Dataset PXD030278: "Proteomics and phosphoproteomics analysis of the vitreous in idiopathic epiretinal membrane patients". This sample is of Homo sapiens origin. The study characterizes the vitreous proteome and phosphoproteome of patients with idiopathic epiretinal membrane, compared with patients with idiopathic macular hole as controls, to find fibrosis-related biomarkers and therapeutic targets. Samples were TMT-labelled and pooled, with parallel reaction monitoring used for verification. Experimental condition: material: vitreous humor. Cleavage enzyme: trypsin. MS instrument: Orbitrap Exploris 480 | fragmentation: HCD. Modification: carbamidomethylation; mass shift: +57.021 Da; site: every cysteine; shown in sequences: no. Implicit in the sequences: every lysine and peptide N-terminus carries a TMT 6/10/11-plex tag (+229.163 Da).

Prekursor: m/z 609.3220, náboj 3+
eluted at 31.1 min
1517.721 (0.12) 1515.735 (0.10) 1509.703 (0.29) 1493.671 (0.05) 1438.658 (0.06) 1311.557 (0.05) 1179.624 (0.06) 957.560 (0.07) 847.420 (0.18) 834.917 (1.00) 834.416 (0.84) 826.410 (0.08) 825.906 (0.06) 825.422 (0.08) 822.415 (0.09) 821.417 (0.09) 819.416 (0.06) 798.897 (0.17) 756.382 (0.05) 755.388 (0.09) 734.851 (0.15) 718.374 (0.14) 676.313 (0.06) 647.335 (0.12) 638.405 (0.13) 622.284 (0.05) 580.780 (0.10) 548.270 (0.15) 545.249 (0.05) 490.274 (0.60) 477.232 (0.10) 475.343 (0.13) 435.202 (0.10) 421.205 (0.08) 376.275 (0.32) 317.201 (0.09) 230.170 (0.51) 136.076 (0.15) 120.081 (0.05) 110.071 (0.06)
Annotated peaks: y1 376.275, y2 475.343, y3 638.405, y6 957.560, y8 1179.624, y11^2 755.388, b1 317.201, b2 477.232, b3 548.270, b4 647.335, b5 718.374, imm Y 136.076, whole tag 230.170
Best hit: SCAVAEYGVYVK with a sodium ion in place of a proton (+21.982 Da) (unlocalised) (fairly high)